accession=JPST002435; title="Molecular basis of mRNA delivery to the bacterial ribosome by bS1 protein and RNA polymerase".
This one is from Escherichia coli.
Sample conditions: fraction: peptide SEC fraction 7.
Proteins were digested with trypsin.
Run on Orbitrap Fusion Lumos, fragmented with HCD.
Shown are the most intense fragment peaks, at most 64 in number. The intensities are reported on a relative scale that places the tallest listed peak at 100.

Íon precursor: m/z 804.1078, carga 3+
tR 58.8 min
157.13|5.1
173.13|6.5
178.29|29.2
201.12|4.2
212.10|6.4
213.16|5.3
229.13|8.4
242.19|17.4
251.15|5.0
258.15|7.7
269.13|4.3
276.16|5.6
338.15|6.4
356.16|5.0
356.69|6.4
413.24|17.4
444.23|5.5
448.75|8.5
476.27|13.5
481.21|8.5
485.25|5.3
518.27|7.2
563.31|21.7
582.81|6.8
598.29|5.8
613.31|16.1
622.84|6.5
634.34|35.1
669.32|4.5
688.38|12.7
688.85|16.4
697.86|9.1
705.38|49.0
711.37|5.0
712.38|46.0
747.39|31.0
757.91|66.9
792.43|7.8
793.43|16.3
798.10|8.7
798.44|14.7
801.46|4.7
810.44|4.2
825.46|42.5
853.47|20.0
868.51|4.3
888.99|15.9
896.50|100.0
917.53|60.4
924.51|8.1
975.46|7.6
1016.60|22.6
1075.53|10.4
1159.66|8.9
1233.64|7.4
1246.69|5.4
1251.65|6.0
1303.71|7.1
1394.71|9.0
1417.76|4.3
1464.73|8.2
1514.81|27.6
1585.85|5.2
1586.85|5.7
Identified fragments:
173.13,internal TV-CO
201.12,internal TV
212.10,internal PN
213.16,internal VI
251.15,b2
258.15,y2-H2O
269.13,internal PNG
276.16,y2
356.16,internal PNGS
356.69,b6++
413.24,b7++
448.75,b8++
476.27,y4
485.25,b4
563.31,y5
582.81,b11++
598.29,internal PNGSE(me)V
613.31,b5
634.34,y6
688.85,b13-H2O++
697.86,b13++
705.38,y7
712.38,b6
747.39,b14++
757.91,y15++
793.43,y16++
798.10,p-H2O+++
798.44,p-NH3+++
825.46,b7
853.47,b16++
868.51,a8
888.99,b17++
896.50,b8
917.53,y9
924.51,b18++
1016.60,y10
1159.66,y11
1233.64,b12-H2O
1246.69,y12
1251.65,b12
1303.71,y13
1394.71,b13
1417.76,y14
1514.81,y15
1585.85,y16
1586.85,y16 M+1
First choice: HIYAQVIAPNGSE(me)VLVAASTVEK
Conf.: 0.90
Mods: methylation on E13 | Matched intensity: 83% | Source protein: Large ribosomal subunit protein uL18 (rplR, P0C020) | Position in protein: 34-56 | Species: Escherichia coli | Order not fixed by the main ion series: H1-I2, Y3-A4, L15-V16, T20-V21, E22-K23